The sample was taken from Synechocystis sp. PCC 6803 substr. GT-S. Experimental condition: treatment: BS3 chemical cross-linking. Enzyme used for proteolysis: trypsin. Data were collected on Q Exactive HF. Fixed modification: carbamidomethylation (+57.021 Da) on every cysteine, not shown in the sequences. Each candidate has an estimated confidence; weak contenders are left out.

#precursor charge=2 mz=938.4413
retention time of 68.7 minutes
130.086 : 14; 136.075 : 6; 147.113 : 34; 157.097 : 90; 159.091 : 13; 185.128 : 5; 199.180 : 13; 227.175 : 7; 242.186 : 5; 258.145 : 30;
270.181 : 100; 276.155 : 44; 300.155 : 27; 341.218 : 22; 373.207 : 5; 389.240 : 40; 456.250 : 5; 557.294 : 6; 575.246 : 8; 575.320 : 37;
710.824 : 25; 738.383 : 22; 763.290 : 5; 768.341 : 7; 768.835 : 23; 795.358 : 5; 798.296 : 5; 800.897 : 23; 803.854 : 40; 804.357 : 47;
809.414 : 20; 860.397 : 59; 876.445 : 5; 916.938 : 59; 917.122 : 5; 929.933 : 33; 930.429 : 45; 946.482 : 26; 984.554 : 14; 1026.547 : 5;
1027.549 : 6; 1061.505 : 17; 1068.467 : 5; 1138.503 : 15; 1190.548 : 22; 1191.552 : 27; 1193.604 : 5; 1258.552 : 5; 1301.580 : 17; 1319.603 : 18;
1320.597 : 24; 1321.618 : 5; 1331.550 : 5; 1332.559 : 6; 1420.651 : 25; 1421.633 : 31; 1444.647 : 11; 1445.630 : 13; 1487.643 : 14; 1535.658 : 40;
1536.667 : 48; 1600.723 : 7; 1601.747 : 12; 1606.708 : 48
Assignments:
m/z 147.113: y1 +K
m/z 276.155: y2 +E
m/z 389.240: y3 +L
m/z 575.320: y4 +W
m/z 738.383: y5 +Y
m/z 809.414: y6 +A
m/z 946.482: y7 +H
m/z 1061.505: y8 +D
m/z 1190.548: y9 +E
m/z 1420.651: y11 +TE
m/z 710.824: y11++
m/z 1535.658: y12 +D
m/z 768.341: y12++
m/z 1606.708: y13 +A
m/z 803.854: y13++
m/z 860.397: y14++ +L
m/z 157.097: b1 +[Carbamyl]-I
m/z 270.181: b2 +L
m/z 341.218: b3 +A
m/z 456.250: b4 +D
m/z 557.294: b5 +T
m/z 1138.503: b10
m/z 1487.643: b12 +YW
m/z 1600.723: b13 +L
m/z 130.086: y1-NH3
m/z 258.145: y2-H2O
m/z 242.186: a2
m/z 929.933: p-NH3++
m/z 185.128: internal-LA
m/z 300.155: internal-LAD
m/z 136.075: immonium Y
m/z 159.091: immonium W
m/z 804.357: y13++ M+1
m/z 930.429: p-NH3++ M+1
m/z 1191.552: y9 M+1
m/z 1536.667: y12 M+1
Top candidate: [Carbamyl]-ILADTEEDHAYWLEK
Conf.: high, 85%
Modified residues: carbamylation on the N-terminus
Error: -0.3 ppm
Share of listed intensity explained: 75%
Cleavages seen: 14 of 14
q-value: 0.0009
Protein match: Bacterial ferritin (bfrA, P24602)
Protein positions: 123-137
Neutral mass: 1874.868 Da